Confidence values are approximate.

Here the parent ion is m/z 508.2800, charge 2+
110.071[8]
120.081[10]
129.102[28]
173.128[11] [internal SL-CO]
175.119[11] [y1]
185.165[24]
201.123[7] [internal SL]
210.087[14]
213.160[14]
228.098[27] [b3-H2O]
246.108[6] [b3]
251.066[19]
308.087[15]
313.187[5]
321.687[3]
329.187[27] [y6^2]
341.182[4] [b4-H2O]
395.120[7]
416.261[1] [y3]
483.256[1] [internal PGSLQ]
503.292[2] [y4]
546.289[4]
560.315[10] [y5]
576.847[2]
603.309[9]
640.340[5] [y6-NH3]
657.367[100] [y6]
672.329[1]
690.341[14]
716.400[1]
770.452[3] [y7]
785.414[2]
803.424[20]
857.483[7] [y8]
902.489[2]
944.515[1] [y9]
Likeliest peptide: ASSLPGSLQR 0.99
PTMs: none; Chemical formula: C42H74N14O15; Matched intensity: 52%; Bond coverage: 8 of 9; Protein's organism: Homo sapiens; Stretches of unproven order: L8-Q9

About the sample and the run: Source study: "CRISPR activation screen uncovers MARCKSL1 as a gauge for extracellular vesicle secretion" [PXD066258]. Sample from Homo sapiens. Digestion: trypsin. Fragmentation method: HCD.